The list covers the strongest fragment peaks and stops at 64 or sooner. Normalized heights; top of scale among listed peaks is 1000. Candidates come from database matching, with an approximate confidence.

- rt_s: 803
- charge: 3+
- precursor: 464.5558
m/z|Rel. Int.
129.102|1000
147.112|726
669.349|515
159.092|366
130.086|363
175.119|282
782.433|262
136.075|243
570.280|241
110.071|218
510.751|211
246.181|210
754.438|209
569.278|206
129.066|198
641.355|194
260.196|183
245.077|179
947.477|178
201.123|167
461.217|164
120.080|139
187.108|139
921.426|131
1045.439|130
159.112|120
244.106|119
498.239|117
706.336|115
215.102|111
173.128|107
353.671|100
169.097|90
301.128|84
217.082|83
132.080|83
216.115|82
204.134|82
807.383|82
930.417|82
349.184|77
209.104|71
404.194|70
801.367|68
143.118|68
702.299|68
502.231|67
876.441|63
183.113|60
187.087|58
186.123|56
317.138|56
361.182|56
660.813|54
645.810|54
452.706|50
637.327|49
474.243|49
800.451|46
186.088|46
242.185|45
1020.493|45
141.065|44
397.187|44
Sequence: AGGWVNTHAHADR (0.99)
PTMs: none
Elemental formula: C59H86N22O18
Calculated mass: 1390.6490 Da
Mass error: -2.5 ppm
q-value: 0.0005
Specificity: one end was not made by the enzyme
Order taken from the database: A11-D12
Assignments: 175.119 is y1 | 361.182 is y3 | 498.239 is y4 | 569.278 is y5 | 706.336 is y6 | 353.671 is y6++ | 807.383 is y7 | 404.194 is y7++ | 921.426 is y8 | 461.217 is y8++ | 1020.493 is y9 | 510.751 is y9++ | 660.813 is y12++ | 129.066 is b2 | 186.088 is b3 | 452.706 is y8-NH3++ | 301.128 is internal-GGW | 110.071 is imm(H) | 159.092 is imm(W)

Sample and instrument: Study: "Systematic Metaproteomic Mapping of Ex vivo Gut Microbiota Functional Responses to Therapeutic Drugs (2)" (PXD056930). Conditions of this sample: organism: human gut metagenome; material: feces (ex vivo cultured gut microbiota). Digestion protease: trypsin. Mass spectrometer: Orbitrap Exploris 480. Fragmentation method: HCD.